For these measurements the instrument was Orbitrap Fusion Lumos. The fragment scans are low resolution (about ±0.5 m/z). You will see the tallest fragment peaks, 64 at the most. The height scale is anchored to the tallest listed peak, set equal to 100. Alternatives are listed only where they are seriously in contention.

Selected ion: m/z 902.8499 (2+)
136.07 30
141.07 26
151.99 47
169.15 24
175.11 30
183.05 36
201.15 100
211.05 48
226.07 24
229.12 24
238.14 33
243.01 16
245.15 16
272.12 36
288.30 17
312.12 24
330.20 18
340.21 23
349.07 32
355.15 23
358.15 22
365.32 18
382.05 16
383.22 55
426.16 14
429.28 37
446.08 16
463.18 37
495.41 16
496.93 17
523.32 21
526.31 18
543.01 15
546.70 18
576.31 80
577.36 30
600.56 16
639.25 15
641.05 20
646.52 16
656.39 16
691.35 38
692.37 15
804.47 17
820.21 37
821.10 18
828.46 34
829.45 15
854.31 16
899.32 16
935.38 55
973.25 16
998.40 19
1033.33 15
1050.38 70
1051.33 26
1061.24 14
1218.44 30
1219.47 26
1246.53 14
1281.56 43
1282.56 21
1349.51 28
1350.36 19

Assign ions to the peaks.
175.11 = y1; 201.15 = a2; 211.05 = b2-H2O; 229.12 = b2; 330.20 = a3; 340.21 = b3-H2O; 349.07 = y3; 358.15 = b3; 446.08 = y4-NH3; 463.18 = y4; 576.31 = y5; 577.36 = y5 isotope; 691.35 = y6; 692.37 = y6 isotope; 820.21 = y7; 821.10 = y7 isotope; 854.31 = prec-H3PO4^2; 935.38 = y8; 1033.33 = y9-NH3; 1050.38 = y9; 1051.33 = y9 isotope; 1218.44 = y11-H3PO4; 1219.47 = y11-H3PO4 isotope; 1349.51 = y12-H3PO4; 1350.36 = y12-H3PO4 isotope

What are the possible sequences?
{"EVEMS(+79.97)VDDEDINSSR": "firm, 99%"}

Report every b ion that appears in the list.
b2 and b3.

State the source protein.
Anillin (Anln, Q8K298), residues 544 to 558.

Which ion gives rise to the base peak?
The ion at m/z 201.15 is a2, corresponding to the first 2 residues (EV), charge 1+, minus CO.

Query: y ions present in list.
y1, y3, y4, y5, y6, y7, y8 and y9.